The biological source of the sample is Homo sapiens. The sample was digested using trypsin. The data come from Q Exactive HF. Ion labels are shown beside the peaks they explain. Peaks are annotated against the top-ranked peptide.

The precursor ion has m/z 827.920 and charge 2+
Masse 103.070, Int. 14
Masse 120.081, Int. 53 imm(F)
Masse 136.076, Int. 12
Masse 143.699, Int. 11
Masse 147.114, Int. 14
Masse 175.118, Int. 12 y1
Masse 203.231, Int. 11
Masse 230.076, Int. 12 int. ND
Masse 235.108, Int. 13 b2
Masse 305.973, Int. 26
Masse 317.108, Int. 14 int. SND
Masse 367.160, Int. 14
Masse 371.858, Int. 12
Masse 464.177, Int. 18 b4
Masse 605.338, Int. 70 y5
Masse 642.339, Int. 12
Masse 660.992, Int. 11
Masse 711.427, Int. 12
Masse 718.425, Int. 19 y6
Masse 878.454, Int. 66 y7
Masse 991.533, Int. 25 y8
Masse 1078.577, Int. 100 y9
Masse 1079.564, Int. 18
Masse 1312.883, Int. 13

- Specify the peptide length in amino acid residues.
  14 residues.

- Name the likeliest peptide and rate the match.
    FSNDLSLC[Carbamidomethyl]LPVFSR	firm, 99%

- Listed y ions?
  y1, y5, y6, y7, y8 and y9.

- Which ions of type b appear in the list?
  b2 and b4.